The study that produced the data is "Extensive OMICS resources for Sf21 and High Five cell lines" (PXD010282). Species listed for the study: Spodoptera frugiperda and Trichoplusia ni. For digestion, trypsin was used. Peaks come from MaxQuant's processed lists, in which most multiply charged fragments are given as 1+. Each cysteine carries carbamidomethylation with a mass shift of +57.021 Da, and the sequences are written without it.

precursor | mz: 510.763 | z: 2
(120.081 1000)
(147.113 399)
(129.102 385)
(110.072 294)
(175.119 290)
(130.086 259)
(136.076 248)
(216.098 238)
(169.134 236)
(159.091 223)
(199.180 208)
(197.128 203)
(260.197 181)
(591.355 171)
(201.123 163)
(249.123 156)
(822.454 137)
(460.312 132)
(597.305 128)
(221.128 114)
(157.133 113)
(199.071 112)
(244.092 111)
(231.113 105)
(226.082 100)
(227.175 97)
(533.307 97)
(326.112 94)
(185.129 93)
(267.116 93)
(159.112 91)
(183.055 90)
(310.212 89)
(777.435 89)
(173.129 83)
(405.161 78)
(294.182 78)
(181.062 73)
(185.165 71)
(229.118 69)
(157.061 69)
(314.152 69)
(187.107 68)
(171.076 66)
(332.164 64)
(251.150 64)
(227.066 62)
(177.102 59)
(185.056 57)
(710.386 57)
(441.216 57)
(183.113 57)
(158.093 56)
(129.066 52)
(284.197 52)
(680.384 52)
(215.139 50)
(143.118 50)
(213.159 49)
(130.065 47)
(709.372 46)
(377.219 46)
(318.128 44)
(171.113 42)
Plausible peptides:
- NEWMSLIK (prob. 0.99)
Calculated mass: 1019.5110 Da
Intensity explained: 31%
Cleavages seen: 5 of 7
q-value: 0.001
Protein: SFRICE_014040 (LOC118282123, A0A2H1X2K8)
Measured neutral mass: 1019.511 Da
Stretches of unproven order: N1-E2, S5-L6
What each peak is: [(147.11, "y1"), (260.20, "y2"), (460.31, "y4"), (591.36, "y5"), (777.44, "y6"), (244.09, "b2"), (129.10, "y1-H2O"), (130.09, "y1-NH3"), (226.08, "b2-H2O"), (227.07, "b2-NH3"), (216.10, "a2"), (314.15, "internal MSL-H2O"), (332.16, "internal MSL"), (405.16, "internal WMS"), (159.09, "Imm-W")]